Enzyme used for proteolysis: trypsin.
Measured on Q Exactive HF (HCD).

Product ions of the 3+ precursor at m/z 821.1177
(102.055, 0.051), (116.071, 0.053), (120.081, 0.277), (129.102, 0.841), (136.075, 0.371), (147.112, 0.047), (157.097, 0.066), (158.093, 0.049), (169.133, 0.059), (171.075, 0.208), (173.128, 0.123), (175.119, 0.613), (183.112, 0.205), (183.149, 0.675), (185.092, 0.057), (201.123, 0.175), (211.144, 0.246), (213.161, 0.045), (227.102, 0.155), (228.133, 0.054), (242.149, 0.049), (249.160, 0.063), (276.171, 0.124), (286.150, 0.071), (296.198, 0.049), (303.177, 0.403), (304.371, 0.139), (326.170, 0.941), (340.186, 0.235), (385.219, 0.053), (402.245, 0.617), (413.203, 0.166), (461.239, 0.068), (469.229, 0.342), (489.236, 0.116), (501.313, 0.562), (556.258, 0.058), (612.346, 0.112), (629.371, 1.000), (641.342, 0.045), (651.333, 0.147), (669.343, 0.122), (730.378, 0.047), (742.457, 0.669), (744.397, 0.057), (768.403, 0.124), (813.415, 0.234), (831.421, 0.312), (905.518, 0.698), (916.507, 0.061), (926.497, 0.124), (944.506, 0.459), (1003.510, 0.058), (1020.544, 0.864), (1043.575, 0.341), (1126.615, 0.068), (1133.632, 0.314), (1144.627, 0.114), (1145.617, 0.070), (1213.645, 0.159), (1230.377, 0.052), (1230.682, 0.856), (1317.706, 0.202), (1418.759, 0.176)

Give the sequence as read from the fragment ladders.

The 3+ precursor at m/z 821.1177 corresponds to a neutral mass of 2460.331 Da.

Take water plus a proton (19.018) as the start and read the y series from the C-terminus:
y1 175.119: +156.101 = R
y2 303.177: +128.058 = Q
y3 402.245: +99.068 = V
y4 501.313: +99.068 = V
y5 629.371: +128.058 = Q
y6 742.457: +113.086 = L/I
y7 905.518: +163.061 = Y
y8 1020.544: +115.026 = D
y9 1133.632: +113.088 = L/I
y10 1230.682: +97.050 = P
y11 1317.706: +87.024 = S
y12 1418.759: +101.053 = T
Step from the final y ion to the whole peptide (MH+): 1042.58 = an unresolved gap

The b series goes from the N-terminus, and its starting value is a proton (1.007):
b2 276.171: +275.164 = possibly F + K (order not shown)
b? 744.397: +468.226 = an unresolved gap
b? 831.421: +87.024 = S
b? 944.506: +113.085 = L/I
b? 1043.575: +99.069 = V
b? 1144.627: +101.052 = T

Putting the steps together: [gap 275.164][gap 468.226]SLVTSPLDYLQVVQR. This is not a full sequence. L is written for L/I.

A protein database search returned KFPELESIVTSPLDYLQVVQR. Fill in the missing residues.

KF accounts for the 275.164 gap (calc. 275.163).
PELE accounts for the 468.226 gap (calc. 468.222).
Calculated mass 2460.326 Da; observed 2460.331 Da.

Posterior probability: 99%
Interpreted peaks: 175.12 y1, 303.18 y2, 402.25 y3, 501.31 y4, 629.37 y5, 742.46 y6, 905.52 y7, 1020.54 y8, 1133.63 y9, 1230.68 y10, 1317.71 y11, 1418.76 y12, 276.17 b2, 744.40 b6, 831.42 b7, 944.51 b8, 1043.58 b9, 1144.63 b10, 158.09 y1-NH3, 286.15 y2-NH3, 385.22 y3-NH3, 612.35 y5-NH3, 1003.51 y8-NH3, 813.42 b7-H2O, 926.50 b8-H2O, 1126.62 b10-H2O, 1213.65 b11-H2O, 916.51 a8, 157.10 int. SP-CO, 173.13 int. SI-CO, 183.11 int. SI-H2O, 183.15 int. PL-CO, 185.09 int. SP, 201.12 int. SI, 211.14 int. PL, 213.16 int. IV, 227.10 int. PE, 228.13 int. QV, 242.15 int. LQ, 326.17 int. PLD, 340.19 int. PEL, 413.20 int. SPLD, 469.23 int. PELE, 489.24 int. PLDY, 556.26 int. PELES, 669.34 int. PELESI, 730.38 int. PLDYLQ, 102.06 immonium E, 120.08 immonium F, 136.08 immonium Y